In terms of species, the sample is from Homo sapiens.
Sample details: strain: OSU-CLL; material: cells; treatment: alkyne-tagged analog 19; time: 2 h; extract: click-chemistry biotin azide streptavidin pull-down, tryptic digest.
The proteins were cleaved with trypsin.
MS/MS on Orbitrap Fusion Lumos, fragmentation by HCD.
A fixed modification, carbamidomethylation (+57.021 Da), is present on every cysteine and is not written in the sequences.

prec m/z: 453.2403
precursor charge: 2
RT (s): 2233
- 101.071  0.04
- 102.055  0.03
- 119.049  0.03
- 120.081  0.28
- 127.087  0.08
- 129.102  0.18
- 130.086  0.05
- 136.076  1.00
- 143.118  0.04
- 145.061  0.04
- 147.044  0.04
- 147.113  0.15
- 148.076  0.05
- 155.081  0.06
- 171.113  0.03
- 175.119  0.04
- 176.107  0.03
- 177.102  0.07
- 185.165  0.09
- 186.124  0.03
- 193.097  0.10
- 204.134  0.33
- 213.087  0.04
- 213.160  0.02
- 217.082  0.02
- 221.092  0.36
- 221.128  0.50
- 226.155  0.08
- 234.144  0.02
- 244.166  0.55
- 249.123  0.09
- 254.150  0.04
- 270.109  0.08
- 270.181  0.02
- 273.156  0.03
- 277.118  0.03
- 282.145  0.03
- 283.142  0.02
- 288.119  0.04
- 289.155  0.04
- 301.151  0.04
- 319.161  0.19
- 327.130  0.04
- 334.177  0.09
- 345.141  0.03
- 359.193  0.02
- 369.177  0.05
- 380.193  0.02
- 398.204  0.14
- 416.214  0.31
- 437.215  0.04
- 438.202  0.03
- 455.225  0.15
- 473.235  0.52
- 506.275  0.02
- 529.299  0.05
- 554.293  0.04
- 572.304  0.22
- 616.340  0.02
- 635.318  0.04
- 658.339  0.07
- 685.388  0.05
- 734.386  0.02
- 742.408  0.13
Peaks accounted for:
147.113 y1
204.134 y2
319.161 y3
416.214 y4
473.235 y5
572.304 y6
685.388 y7
742.408 y8
221.092 b2
334.177 b3
129.102 y1-H2O
130.086 y1-NH3
186.124 y2-H2O
301.151 y3-H2O
398.204 y4-H2O
193.097 a2
127.087 GP-CO internal
143.118 GL-CO internal
155.081 GP internal
171.113 GL internal
185.165 LV-CO internal
213.087 PN(deam) internal
213.160 LV internal
254.150 VGP internal
270.109 GPN(deam) internal
270.181 GLV internal
327.130 GPN(deam)G internal
369.177 VGPN(deam) internal
136.076 immonium Y
Putative peptide: YGLVGPN(deam)GK
Confidence: 99%
Elemental formula: C41H64N10O13
Monoisotopic mass: 904.4654 Da
Precursor error: +0.7 ppm
Backbone bonds with an ion: 8 of 8
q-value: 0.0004
Source protein: ATP-binding cassette sub-family F member 1 (ABCF1, Q8NE71)
Position in protein: 332-340
Measured neutral mass: 904.466 Da
Order not fixed by the main ion series: none